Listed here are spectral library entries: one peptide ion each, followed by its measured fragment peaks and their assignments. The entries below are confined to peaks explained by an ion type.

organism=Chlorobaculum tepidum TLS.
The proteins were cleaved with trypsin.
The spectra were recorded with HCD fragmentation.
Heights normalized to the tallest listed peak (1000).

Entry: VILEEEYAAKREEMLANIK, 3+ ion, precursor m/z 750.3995
[
185.165 -> I=1000 a2
186.087 -> I=31 internal-AN
199.181 -> I=95 internal-IL-CO
200.139 -> I=72 internal-AK
213.160 -> I=555 b2
215.139 -> I=162 internal-LE-CO
227.176 -> I=45 internal-IL
231.097 -> I=40 internal-EE-CO
241.082 -> I=52 internal-EE-H2O
243.134 -> I=213 internal-LE
259.093 -> I=86 internal-EE
260.197 -> I=119 y2
326.245 -> I=43 b3
357.214 -> I=58 y3-NH3
370.125 -> I=34 internal-EEE-H2O
372.177 -> I=84 internal-LEE
374.241 -> I=114 y3
388.136 -> I=60 internal-EEE
445.277 -> I=107 y4
501.220 -> I=63 internal-LEEE
558.362 -> I=50 y5
687.382 -> I=59 y12^2
689.403 -> I=39 y6
768.917 -> I=98 y13^2
833.436 -> I=135 y14^2
888.951 -> I=50 y15-H2O^2
897.957 -> I=259 y15^2
953.475 -> I=66 y16-H2O^2
953.972 -> I=96 y16-NH3^2
962.478 -> I=317 y16^2
1010.018 -> I=35 y17-H2O^2
1010.514 -> I=85 y17-NH3^2
1019.021 -> I=631 y17^2
1075.565 -> I=55 y18^2
1103.590 -> I=55 y9
1231.686 -> I=33 y10
1373.757 -> I=46 y12
1536.818 -> I=34 y13
]
Estimated probability: 99%

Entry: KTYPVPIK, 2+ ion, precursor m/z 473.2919
[
183.149 -> I=214 internal-PI-CO
197.128 -> I=109 internal-PV
211.144 -> I=136 internal-PI
212.139 -> I=52 b2-H2O
213.123 -> I=48 b2-NH3
230.150 -> I=42 b2
237.123 -> I=38 b4-NH3^2
260.196 -> I=91 y2
261.123 -> I=26 internal-YP
265.118 -> I=67 internal-TY
339.238 -> I=41 y3-H2O
344.160 -> I=25 internal-TYP-H2O
357.250 -> I=1000 y3
360.192 -> I=27 internal-YPV
362.171 -> I=62 internal-TYP
393.212 -> I=44 b3
407.266 -> I=40 internal-PVPI
456.319 -> I=32 y4
461.239 -> I=46 internal-TYPV
464.780 -> I=42 precursor-NH3^2
490.266 -> I=50 b4
553.371 -> I=320 y5
561.340 -> I=38 a5
571.326 -> I=109 b5-H2O
572.309 -> I=62 b5-NH3
589.335 -> I=281 b5
716.435 -> I=268 y6
771.478 -> I=44 a7
799.472 -> I=76 b7
817.482 -> I=276 y7
]
Estimated probability: 99%